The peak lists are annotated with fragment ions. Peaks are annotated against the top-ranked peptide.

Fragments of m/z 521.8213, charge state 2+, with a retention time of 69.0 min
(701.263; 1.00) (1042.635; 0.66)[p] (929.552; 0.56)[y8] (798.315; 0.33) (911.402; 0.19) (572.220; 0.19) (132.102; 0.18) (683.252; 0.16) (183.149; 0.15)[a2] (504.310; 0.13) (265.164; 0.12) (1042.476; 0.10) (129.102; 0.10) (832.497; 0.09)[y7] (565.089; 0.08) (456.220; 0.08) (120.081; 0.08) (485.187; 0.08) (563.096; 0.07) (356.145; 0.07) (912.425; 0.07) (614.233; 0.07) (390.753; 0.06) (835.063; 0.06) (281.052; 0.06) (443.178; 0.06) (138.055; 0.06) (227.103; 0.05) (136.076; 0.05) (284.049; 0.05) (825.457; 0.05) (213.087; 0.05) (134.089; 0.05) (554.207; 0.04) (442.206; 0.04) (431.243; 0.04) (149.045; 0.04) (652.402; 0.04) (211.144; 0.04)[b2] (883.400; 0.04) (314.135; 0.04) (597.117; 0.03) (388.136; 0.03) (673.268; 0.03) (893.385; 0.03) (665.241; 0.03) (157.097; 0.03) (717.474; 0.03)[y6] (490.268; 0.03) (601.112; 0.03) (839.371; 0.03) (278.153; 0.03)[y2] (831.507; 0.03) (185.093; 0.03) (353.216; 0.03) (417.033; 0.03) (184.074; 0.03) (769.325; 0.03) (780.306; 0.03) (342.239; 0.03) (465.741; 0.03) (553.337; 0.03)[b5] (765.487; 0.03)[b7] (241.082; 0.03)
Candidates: {"LPDVKIVKM": 0.98}
PTMs: none | Calculated monoisotopic mass: 1041.6256 Da | Precursor mass error: +2.3 ppm | Bond coverage: 5 of 8 | From protein: UDP-N-acetylglucosamine--peptide N-acetylglucosaminyltransferase 110 kDa subunit (OGT, O15294) | Position in protein: 748-756 | Taxon: Homo sapiens | Order taken from the database: V4-K5, I6-V7, K8-M9
Probable co-eluting peptide: SPEEEEPIL (2+, m/z 521.75): y1 132.102, b2 185.093, b3 314.135, y3 342.239, b4 443.178, b5 572.220, b6 701.263, b7 798.315, b8 911.402

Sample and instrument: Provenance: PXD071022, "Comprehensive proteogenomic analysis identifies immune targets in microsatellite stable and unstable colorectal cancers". Biological source: Homo sapiens. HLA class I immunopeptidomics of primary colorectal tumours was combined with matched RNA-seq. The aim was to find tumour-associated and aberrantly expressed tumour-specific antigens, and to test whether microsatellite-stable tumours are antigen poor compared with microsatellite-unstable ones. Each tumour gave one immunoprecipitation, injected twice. Conditions of this sample: material: primary tumor tissue (rectum); clinical group: rectum adenocarcinoma; extract: HLA class I peptides (W6/32 immunoprecipitation). The samples were not digested with a protease. The instrument used was Orbitrap Ascend.